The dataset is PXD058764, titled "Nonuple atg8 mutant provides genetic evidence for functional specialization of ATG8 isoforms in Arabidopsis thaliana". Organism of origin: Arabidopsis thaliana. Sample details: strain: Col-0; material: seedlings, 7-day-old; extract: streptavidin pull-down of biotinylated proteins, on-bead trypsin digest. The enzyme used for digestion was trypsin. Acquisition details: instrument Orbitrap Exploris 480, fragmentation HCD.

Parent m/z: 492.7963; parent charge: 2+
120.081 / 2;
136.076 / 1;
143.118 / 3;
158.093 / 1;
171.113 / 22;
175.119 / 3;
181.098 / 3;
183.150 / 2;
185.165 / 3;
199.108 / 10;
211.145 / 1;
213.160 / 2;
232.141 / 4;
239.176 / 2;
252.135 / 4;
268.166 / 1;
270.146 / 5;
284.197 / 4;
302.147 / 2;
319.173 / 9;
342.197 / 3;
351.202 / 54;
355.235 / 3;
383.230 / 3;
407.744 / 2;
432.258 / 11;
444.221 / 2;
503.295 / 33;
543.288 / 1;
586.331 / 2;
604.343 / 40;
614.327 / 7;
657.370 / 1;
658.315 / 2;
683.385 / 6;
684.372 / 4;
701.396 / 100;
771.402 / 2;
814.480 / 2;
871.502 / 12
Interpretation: LGLPTAISGR
Estimated confidence: confident
Chemical formula: C43H77N13O13 | Precursor mass error: +1.7 ppm | Explained intensity: 93% | Bonds covered: 9 of 9 | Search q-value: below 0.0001 | Residues whose order the peaks leave open: none
Peak labels:
701.40	y7+
351.20	y7++
604.34	y6+
503.30	y5+
171.11	b2+
871.50	y9+
432.26	y4+
199.11	PT internal
319.17	y3+
683.39	y7-H2O+
270.15	PTA internal
684.37	y7-NH3+
252.14	PTA-H2O internal
232.14	y2+
284.20	b3+
175.12	y1+
181.10	PT-H2O internal
383.23	LPTA internal
143.12	a2+
342.20	y7-H2O++
814.48	y8+
586.33	y6-H2O+
407.74	y8++
302.15	y3-NH3+
183.15	LP-CO internal
268.17	GLP internal
211.15	LP internal
158.09	y1-NH3+